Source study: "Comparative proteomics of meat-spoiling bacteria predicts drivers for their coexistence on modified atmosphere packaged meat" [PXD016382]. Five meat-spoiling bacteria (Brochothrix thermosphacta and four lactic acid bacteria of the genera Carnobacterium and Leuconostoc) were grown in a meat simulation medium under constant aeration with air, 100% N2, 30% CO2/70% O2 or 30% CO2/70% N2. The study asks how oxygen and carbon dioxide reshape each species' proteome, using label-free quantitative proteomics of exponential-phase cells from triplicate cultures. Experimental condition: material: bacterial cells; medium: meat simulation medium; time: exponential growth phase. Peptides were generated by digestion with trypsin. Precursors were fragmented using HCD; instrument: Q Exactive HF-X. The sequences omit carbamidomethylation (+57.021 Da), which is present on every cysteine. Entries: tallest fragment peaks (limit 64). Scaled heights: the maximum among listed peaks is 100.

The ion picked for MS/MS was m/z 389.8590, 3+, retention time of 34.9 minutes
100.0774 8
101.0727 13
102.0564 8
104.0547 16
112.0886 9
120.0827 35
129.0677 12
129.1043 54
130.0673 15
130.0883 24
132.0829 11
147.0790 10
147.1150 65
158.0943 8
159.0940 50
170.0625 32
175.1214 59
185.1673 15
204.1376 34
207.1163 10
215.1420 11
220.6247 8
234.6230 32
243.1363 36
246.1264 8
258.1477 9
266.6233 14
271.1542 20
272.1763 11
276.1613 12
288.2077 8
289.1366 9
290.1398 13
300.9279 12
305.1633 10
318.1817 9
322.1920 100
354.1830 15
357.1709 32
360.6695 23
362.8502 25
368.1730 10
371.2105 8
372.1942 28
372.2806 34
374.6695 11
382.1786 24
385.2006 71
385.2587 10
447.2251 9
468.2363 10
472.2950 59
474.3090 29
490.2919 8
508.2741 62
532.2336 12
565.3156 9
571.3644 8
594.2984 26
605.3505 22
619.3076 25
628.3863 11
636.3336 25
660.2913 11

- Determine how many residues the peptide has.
  It contains 8 residues.

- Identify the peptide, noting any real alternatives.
  #1 RNNM(+15.99)QWFR - 0.99

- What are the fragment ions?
  175.1214 y1 +R
322.1920 y2 +F
508.2741 y3 +W
636.3336 y4 +Q
271.1542 b2 +RN
385.2006 b3 +N
532.2336 b4 +M(+15.99)
266.6233 b4++
660.2913 b5 +Q
158.0943 y1-NH3
305.1633 y2-NH3
246.1264 y3-NH3++
619.3076 y4-NH3
368.1730 b3-NH3
468.2363 b4-CH4SO
101.0727 imm. Q
104.0547 imm. M
112.0886 imm. R-NH3
120.0827 imm. F
159.0940 imm. W

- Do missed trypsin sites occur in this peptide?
  Yes, 1; the enzyme did not cut after R1.